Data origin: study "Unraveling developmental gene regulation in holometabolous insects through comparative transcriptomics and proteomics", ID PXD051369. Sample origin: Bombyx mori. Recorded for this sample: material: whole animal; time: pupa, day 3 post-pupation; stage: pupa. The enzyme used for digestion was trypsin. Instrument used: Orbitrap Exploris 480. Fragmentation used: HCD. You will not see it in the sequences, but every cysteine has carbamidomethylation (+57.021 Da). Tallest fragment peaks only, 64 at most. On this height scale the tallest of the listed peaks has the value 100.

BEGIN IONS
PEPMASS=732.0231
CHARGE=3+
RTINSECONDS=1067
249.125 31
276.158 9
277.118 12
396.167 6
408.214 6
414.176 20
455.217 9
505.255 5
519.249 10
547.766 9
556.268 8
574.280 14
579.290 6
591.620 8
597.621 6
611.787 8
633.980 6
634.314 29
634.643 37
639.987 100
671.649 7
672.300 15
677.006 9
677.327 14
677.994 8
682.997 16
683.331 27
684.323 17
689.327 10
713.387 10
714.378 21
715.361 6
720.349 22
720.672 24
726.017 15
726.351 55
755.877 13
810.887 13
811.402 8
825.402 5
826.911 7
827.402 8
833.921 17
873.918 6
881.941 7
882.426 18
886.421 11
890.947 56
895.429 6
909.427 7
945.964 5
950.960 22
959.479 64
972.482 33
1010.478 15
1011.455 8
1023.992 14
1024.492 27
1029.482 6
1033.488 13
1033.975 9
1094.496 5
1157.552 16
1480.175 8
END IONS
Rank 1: FEHNRPQQGQGGQRPSNEK (confidence 0.99)
Molecular formula: C90H140N34O31; Theoretical neutral mass: 2193.0424 Da; Error: +2.3 ppm; Explained intensity: 69%; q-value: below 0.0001; Measured neutral mass: 2193.047 Da; Residues whose order the peaks leave open: P6-Q7, G11-R14, P15-N17
Fragment ions:
249.125: a2
276.158: y2
277.118: b2
396.167: b3-18
414.176: b3
455.217: b7(2+)
519.249: b8(2+)
547.766: b9(2+)
556.268: y5-18
574.280: y5
579.290: y11(2+)
611.787: b10(2+)
634.314: y12-18(2+)
639.987: y17(3+)
682.997: y18(3+)
683.331: y18(3+) M+1
684.323: b5
726.017: parent-18(3+)
726.351: parent-17(3+)
755.877: y14(2+)
810.887: b14(2+)
825.402: y15-17(2+)
833.921: y15(2+)
881.941: y16-18(2+)
882.426: y16-17(2+)
890.947: y16(2+)
909.427: b7
950.960: b17-18(2+)
959.479: y17(2+)
972.482: y9
1023.992: y18(2+)
1024.492: b18(2+)
1094.496: b9
1157.552: y11